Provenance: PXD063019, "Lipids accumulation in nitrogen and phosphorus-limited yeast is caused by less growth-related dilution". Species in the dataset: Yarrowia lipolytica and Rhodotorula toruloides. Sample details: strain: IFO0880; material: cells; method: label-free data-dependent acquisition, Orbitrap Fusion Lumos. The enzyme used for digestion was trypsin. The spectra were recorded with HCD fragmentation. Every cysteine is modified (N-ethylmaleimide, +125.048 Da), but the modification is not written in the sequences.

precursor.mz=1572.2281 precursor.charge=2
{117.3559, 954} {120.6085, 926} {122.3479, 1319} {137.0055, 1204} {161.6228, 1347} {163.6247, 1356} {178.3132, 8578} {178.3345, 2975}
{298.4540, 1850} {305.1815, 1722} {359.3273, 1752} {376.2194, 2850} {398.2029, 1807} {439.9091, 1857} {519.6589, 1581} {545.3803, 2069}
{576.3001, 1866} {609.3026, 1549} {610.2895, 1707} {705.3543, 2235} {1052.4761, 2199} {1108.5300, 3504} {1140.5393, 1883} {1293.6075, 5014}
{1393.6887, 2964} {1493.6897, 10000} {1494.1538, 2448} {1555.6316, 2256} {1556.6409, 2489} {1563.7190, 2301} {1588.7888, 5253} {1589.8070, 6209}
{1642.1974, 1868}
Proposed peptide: ASPAATGAEGGQAAGGEGDPVVGQFQQEAEATGK
Reliability: 90%
Alternative assignments: none in contention
Modifications: none
Elemental formula: C130H203N39O52
Error: -0.7 ppm
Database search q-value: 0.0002
Neutral mass: 3142.442 Da
Residues the ladder does not order: A1-A5, T6-A14, G15-D19, P20-V22, G23-Q24, F25-E28, A29-E30, T32-K34
Peak assignments:
{117.3559, 954}[none] {120.6085, 926}[none] {122.3479, 1319}[none] {137.0055, 1204}[none] {161.6228, 1347}[none] {163.6247, 1356}[none] {178.3132, 8578}[none] {178.3345, 2975}[none]
{298.4540, 1850}[none] {305.1815, 1722}[y3] {359.3273, 1752}[none] {376.2194, 2850}[y4] {398.2029, 1807}[b5] {439.9091, 1857}[none] {519.6589, 1581}[none] {545.3803, 2069}[none]
{576.3001, 1866}[y6] {609.3026, 1549}[b8-H2O] {610.2895, 1707}[none] {705.3543, 2235}[none] {1052.4761, 2199}[b13-NH3] {1108.5300, 3504}[y10] {1140.5393, 1883}[b14] {1293.6075, 5014}[y12]
{1393.6887, 2964}[none] {1493.6897, 10000}[none] {1494.1538, 2448}[none] {1555.6316, 2256}[none] {1556.6409, 2489}[none] {1563.7190, 2301}[p-NH3(2+)] {1588.7888, 5253}[y15] {1589.8070, 6209}[none]
{1642.1974, 1868}[none]